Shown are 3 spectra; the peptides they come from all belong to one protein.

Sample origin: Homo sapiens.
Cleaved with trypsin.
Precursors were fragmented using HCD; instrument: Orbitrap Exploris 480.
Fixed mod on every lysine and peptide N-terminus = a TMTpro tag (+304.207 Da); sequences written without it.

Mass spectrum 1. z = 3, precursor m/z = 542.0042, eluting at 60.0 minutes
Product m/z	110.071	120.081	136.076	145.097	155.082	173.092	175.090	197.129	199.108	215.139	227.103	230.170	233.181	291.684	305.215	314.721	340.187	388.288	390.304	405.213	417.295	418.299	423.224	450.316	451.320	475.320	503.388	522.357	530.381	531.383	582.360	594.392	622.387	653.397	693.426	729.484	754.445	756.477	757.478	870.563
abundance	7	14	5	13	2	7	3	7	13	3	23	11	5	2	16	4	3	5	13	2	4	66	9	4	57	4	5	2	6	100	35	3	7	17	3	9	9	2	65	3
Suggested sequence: IIPEITAMK (prob. 0.99)
Explained peaks: 531.383 -> b2; 418.299 -> b1; 757.478 -> b4; 451.320 -> y1; 582.360 -> y2; 227.103 -> internal-PE; 653.397 -> y3; 305.215 -> tag ion; 199.108 -> internal-PE-CO; 390.304 -> a1; 145.097 -> internal-TA-CO; 729.484 -> a4; 754.445 -> y4; 197.129 -> internal-IT-H2O; 173.092 -> internal-TA; 503.388 -> a2; 215.139 -> internal-IT; 870.563 -> b5; 340.187 -> internal-IPE; 155.082 -> internal-TA-H2O; 291.684 -> y2(2+)

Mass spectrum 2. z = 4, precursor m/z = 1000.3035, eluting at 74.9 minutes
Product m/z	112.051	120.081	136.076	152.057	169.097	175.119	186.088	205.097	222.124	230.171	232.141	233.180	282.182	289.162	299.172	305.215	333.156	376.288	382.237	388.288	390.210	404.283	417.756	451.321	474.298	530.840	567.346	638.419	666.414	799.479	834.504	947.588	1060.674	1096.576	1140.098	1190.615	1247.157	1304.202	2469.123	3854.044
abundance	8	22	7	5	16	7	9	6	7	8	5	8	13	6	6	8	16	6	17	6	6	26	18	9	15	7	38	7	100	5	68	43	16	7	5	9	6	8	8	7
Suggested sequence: VYVPALIFGQLLTSSNYDDDEKKVTGGR (prob. 0.99)
Explained peaks: 666.414 -> b3; 834.504 -> b5; 947.588 -> b6; 567.346 -> b2; 404.283 -> b1; 120.081 -> Imm-F; 333.156 -> internal-FGQ; 1060.674 -> b7; 169.097 -> internal-PA; 282.182 -> internal-PAL; 1190.615 -> y16(2+); 186.088 -> internal-GQ; 305.215 -> tag ion; 136.076 -> Imm-Y; 1096.576 -> y14(2+); 638.419 -> a3; 175.119 -> y1; 376.288 -> a1; 289.162 -> y3; 1247.157 -> y17(2+); 299.172 -> internal-GQL; 390.210 -> y4; 205.097 -> internal-FG; 232.141 -> y2; 1140.098 -> y15(2+); 799.479 -> y9(2+)

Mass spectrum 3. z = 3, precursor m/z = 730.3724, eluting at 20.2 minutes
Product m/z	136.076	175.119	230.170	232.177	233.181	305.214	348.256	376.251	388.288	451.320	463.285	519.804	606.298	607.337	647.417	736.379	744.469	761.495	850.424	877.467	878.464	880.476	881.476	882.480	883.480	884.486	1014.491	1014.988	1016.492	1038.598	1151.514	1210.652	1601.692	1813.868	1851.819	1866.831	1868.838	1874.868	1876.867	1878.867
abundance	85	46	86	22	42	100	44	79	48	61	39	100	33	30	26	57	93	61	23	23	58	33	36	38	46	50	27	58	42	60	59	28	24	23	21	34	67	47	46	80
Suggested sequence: ASGSENEGDYNPGRK (prob. 0.99)
Explained peaks: 305.214 -> tag ion; 519.804 -> y6(2+); 744.469 -> y4-NH3; 136.076 -> Imm-Y; 376.251 -> b1; 451.320 -> y1; 761.495 -> y4; 1038.598 -> y6; 1151.514 -> b9; 736.379 -> b5; 348.256 -> a1; 463.285 -> b2; 607.337 -> b4; 1210.652 -> y8; 647.417 -> y3-NH3; 1813.868 -> y14; 850.424 -> b6

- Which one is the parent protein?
  DNA topoisomerase 2-beta (TOP2B, Q02880).